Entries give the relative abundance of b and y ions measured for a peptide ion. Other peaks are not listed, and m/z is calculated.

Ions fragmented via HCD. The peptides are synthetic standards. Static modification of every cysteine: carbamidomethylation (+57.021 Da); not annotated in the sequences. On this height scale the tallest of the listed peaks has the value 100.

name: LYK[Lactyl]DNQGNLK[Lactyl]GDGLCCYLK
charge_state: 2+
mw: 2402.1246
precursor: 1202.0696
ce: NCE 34
x: [147.113,260.197,423.260,477.271,592.298,1005.464,1028.454,1512.719]
h: [64,57,63,100,71,50,88,70]
annotation: ["y1","y2","y3","b3","b4","b8","y8","y12"]

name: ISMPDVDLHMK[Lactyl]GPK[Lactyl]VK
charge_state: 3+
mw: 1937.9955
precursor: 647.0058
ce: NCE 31
x: [147.113,201.123,246.181,332.164,400.747,446.297,466.268,534.797,543.350,544.244,570.265,591.339,600.372,648.853,698.387,755.900,758.339,800.488,804.427,869.947,871.423,896.952,913.463,931.528,1008.482,1068.587,1181.671,1296.698,1510.793]
h: [32,73,27,5,1,1,6,13,9,1,1,25,23,8,17,24,1,26,100,31,1,3,9,21,9,22,4,5,1]
annotation: ["y1","b2","y2","b3","y6(2+)","y3","y7(2+)","y8(2+)","y4","b5","b10(2+)","y9(2+)","y5","y10(2+)","y11(2+)","y12(2+)","b7","y6","y13(2+)","y14(2+)","b8","b15(2+)","y15(2+)","y7","b9","y8","y9","y10","y12"]

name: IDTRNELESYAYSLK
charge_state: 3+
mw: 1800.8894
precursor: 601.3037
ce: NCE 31
x: [147.113,229.118,260.197,291.168,300.659,330.166,347.229,365.180,372.700,416.216,421.722,480.737,486.267,510.292,529.759,537.279,581.329,600.310,611.291,646.810,729.353,736.873,744.393,787.396,828.399,831.425,842.437,844.910,960.467,971.479,1058.511,1073.551,1221.575,1292.612,1316.637,1542.707]
h: [37,33,20,1,4,5,41,24,2,2,4,1,8,43,6,1,73,7,1,1,100,3,42,55,2,91,38,57,59,15,5,6,1,1,1,2]
annotation: ["y1","b2","y2","y5(2+)","b5(2+)","b3","y3","b6(2+)","y6(2+)","y7(2+)","b7(2+)","y8(2+)","b4","y4","b9(2+)","y9(2+)","y5","b5","b10(2+)","b11(2+)","b6","y12(2+)","y6","y13(2+)","b14(2+)","y7","b7","y14(2+)","y8","b8","b9","y9","b10","b11","y11","b13"]

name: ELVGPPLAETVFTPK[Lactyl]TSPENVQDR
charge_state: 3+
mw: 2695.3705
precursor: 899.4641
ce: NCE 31
x: [175.119,243.134,259.140,290.146,342.202,399.224,418.204,429.209,472.725,517.273,523.249,593.329,623.307,631.316,671.833,706.413,722.357,777.451,845.426,857.411,906.493,944.443,960.471,969.017,1007.541,1045.491,1090.560,1106.609,1149.584,1245.607,1253.678,1342.660,1590.776]
h: [44,67,2,11,36,25,22,30,7,8,3,8,5,20,46,7,15,10,4,89,9,33,1,6,15,72,6,10,21,20,2,100,4]
annotation: ["y1","b2","y4(2+)","y2","b3","b4","y3","y7(2+)","y8(2+)","y4","y9(2+)","b6","y10(2+)","y5","y11(2+)","b7","y12(2+)","b8","y14(2+)","y7","b9","y8","y16(2+)","b18(2+)","b10","y9","b20(2+)","b11","y20(2+)","y10","b12","y11","y13"]

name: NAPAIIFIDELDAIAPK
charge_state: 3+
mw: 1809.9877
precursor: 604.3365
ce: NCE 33
x: [147.113,158.105,186.087,244.166,283.140,315.203,354.177,428.287,467.261,499.324,580.345,614.351,727.435,729.416,840.498,856.477,955.525,971.504,1084.567,1084.589,1231.657,1312.678,1344.741,1457.825]
h: [15,1,23,100,8,70,23,14,45,25,40,57,46,3,3,25,2,71,19,19,13,1,5,1]
annotation: ["y1","y3(2+)","b2","y2","b3","y3","b4","y4","b5","y5","b6","y6","y7","y13(2+)","b8","y8","b9","y9","b10","y10","y11","b12","y12","y13"]

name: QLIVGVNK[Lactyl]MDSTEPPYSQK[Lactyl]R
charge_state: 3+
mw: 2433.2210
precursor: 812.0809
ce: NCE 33
x: [175.119,242.150,355.234,375.235,377.198,425.725,454.302,462.779,474.251,503.294,511.324,590.326,610.392,724.435,753.389,850.442,924.551,947.495,1055.592,1076.537,1153.589,1170.619,1177.585,1257.651,1264.617,1379.644,1510.684]
h: [7,11,12,3,1,17,3,4,66,2,3,12,4,2,11,36,5,100,1,8,1,1,4,1,5,5,2]
annotation: ["y1","b2","b3","y2","y5(2+)","y6(2+)","b4","b8(2+)","y7(2+)","y3","b5","y4","b6","b7","y5","y6","b8","y7","b9","y8","y19(2+)","b10","y9","b11","y10","y11","y12"]

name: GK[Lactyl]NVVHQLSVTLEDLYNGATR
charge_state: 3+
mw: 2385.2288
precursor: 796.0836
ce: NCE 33
x: [175.119,258.145,347.204,372.188,404.225,471.256,518.268,618.341,681.331,794.416,796.918,835.442,909.442,948.526,1035.558,1038.485,1151.569,1235.674,1252.617]
h: [60,25,15,18,25,16,49,46,100,57,17,28,66,24,29,81,37,16,29]
annotation: ["y1","b2","y3","b3","y4","b4","y5","b11(2+)","y6","y7","b14(2+)","b7","y8","b8","b9","y9","y10","b11","y11"]

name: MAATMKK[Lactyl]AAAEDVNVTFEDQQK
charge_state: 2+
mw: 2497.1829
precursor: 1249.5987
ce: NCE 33
x: [275.171,403.230,518.257,634.305,647.299,794.368,834.421,895.416,994.484,1108.527,1207.595,1322.622,1451.665,1522.702,1593.739,1664.776,1864.892]
h: [16,17,58,12,44,55,12,100,19,29,17,25,20,31,28,25,9]
annotation: ["y2","y3","y4","b6","y5","y6","b7","y7","y8","y9","y10","y11","y12","y13","y14","y15","y16"]

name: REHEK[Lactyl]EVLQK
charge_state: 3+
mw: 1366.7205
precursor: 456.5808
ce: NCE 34
x: [147.113,212.109,244.166,275.171,286.151,376.688,388.255,423.210,441.209,490.743,552.253,616.366,752.369,881.411,980.480]
h: [31,6,32,5,14,37,8,29,100,32,17,6,7,34,14]
annotation: ["y1","b3(2+)","y4(2+)","y2","b2","b5(2+)","y3","b3","b6(2+)","b7(2+)","b4","y5","b5","b6","b7"]

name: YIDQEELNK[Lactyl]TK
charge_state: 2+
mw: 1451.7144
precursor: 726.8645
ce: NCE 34
x: [147.113,248.160,277.155,392.182,448.277,520.240,562.320,649.283,675.404,804.446,933.489,1061.547,1176.574,1289.658]
h: [11,14,26,15,25,3,36,3,33,40,39,14,100,8]
annotation: ["y1","y2","b2","b3","y3","b4","y4","b5","y5","y6","y7","y8","y9","y10"]

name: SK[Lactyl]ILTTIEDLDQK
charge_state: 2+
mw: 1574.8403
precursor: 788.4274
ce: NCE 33
x: [147.113,275.171,288.155,390.198,401.239,503.282,514.324,615.371,618.309,747.352,860.436,961.484,1062.531,1175.615,1288.699]
h: [6,11,100,9,45,12,5,2,12,14,11,19,33,34,24]
annotation: ["y1","y2","b2","y3","b3","y4","b4","b5","y5","y6","y7","y8","y9","y10","y11"]

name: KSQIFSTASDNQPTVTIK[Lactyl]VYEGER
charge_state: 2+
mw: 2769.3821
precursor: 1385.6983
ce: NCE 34
x: [175.119,361.183,490.226,653.289,752.357,753.365]
h: [62,99,38,100,43,19]
annotation: ["y1","y3","y4","y5","y6","b14(2+)"]